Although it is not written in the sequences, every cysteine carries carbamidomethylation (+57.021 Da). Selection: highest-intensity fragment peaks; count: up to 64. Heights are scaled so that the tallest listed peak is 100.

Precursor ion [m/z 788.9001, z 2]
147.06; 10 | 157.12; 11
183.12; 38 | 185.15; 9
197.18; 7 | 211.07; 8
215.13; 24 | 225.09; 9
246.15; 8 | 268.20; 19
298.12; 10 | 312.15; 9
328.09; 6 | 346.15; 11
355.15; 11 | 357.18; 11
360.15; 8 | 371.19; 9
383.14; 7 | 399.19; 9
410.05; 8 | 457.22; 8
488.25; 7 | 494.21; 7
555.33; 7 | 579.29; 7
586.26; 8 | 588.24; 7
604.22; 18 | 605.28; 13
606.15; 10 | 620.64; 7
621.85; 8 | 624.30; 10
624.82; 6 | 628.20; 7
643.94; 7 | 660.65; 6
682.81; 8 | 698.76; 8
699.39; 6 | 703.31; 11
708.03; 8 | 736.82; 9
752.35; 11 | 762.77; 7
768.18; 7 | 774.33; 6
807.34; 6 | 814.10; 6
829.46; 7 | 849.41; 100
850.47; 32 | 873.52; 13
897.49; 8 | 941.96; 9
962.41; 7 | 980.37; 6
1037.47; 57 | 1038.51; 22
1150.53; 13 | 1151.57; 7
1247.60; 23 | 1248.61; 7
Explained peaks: y7 849.41, y9 1037.47, y7+i 850.47, a2 215.13, y11 1247.60, y9+i 1038.51, y10 1150.53, y5 605.28, y3-H2O 357.18, y6 752.35, y1 147.06, y11^2 624.30, b2-H2O 225.09, a4 399.19, b3-H2O 312.15, y2 246.15, y5-NH3 588.24, y11+i 1248.61, y8-H2O 962.41, b6-H2O 579.29, y10+i 1151.57, y8 980.37, b8-H2O 807.34
Candidates, best first:
* EISPIGMPFTEEVK - 99%
Chemical formula: C71H113N15O23S
Matched intensity: 52%
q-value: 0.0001
Species: Trichodesmium erythraeum

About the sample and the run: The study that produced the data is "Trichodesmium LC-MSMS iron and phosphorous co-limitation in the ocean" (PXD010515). organism=Trichodesmium erythraeum IMS101. Recorded for this sample: strain: IMS101. Proteolysis was carried out with trypsin. The spectra were recorded on Orbitrap Fusion. Fragment m/z values are accurate only to about 0.5.